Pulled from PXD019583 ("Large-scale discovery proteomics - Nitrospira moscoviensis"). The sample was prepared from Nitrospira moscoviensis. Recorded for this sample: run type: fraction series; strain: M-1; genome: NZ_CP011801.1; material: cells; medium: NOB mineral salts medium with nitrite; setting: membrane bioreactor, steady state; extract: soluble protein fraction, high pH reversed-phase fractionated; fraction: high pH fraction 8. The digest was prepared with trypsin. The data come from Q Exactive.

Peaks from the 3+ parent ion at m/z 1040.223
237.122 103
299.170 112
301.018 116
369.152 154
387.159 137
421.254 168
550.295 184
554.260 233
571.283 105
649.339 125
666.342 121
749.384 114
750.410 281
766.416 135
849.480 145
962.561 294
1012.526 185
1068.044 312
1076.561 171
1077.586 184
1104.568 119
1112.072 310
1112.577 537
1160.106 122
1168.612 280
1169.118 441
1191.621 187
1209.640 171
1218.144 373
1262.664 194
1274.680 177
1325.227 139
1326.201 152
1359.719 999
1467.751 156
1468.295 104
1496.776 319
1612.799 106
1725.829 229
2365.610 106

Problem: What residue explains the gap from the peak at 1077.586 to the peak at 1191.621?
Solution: With a residue mass of 114.043, asparagine (N) matches the gap of 114.035.

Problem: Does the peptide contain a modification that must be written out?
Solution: Modifications to report: none.

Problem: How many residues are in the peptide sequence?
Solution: 29 amino acid residues.

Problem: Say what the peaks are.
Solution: 299.170 [b3]; 387.159 [internal NGNT]; 421.254 [y3]; 550.295 [y4]; 554.260 [b6-NH3]; 571.283 [b6]; 750.410 [y6]; 849.480 [y7]; 962.561 [y8]; 1012.526 [y18++]; 1068.044 [y19-NH3++]; 1076.561 [y19++]; 1077.586 [y9]; 1112.072 [y20++]; 1112.577 [y20++ M+1]; 1160.106 [y21-NH3++]; 1168.612 [y21++]; 1169.118 [y21++ M+1]; 1191.621 [y10]; 1209.640 [y22-NH3++]; 1218.144 [y22++]; 1262.664 [y11]; 1274.680 [y23++]; 1325.227 [y24++]; 1359.719 [y12]; 1467.751 [y27++]; 1496.776 [y13]; 1725.829 [y15]

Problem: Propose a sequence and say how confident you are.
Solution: AINGNTIVLAQGLKNDHPANDIVTVEFVR - 0.99

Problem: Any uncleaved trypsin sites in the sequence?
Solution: Yes, 1; the enzyme did not cut after K14.